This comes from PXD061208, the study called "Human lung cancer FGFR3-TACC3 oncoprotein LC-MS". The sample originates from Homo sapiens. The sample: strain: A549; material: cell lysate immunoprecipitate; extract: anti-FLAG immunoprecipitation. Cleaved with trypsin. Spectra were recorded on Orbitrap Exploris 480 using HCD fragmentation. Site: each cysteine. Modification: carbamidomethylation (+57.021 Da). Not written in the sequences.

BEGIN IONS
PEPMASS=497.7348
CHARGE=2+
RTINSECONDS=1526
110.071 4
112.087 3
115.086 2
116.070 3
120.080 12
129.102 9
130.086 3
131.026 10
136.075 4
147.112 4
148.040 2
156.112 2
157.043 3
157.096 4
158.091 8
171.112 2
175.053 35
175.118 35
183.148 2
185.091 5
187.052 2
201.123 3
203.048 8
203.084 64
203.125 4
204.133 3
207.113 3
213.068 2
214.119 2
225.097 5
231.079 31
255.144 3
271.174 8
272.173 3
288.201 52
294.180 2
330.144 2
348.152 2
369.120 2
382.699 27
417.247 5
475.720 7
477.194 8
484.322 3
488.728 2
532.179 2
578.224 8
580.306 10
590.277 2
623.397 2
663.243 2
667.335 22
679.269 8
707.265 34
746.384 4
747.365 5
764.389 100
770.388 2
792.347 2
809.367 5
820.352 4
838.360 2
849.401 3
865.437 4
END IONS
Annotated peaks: 175.118 y1 +R; 288.201 y2 +I; 417.247 y3 +E; 580.306 y4 +Y; 667.335 y5 +S; 764.389 y6 +P; 382.699 y6++; 231.079 b2 +M[+15.9949]T[-18.0106]; 578.224 b5 +PSY; 707.265 b6 +E; 820.352 b7 +I; 158.091 y1-NH3; 271.174 y2-NH3; 746.384 y6-H2O; 747.365 y6-NH3; 213.068 b2-H2O; 203.084 a2; 679.269 a6; 488.728 precursor-H2O++; 157.096 int(PS-CO); 185.091 int(PS); 330.144 int(PSY-H2O); 348.152 int(PSY); 477.194 int(PSYE); 590.277 int(PSYEI); 112.087 imm. R-NH3; 136.075 imm. Y
Interpretation: M[+15.9949]T[-18.0106]PSYEIR (0.90)
Modified residues: oxidation on M1 and dehydration on T2; Elemental formula: C43H67N11O14S; Theoretical neutral mass: 993.4590 Da; Precursor mass error: -3.9 ppm; Explained intensity: 73%; Backbone bonds with an ion: 6 of 7; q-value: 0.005; Protein match: ATP-dependent RNA helicase A (DHX9, Q08211); Measured neutral mass: 993.455 Da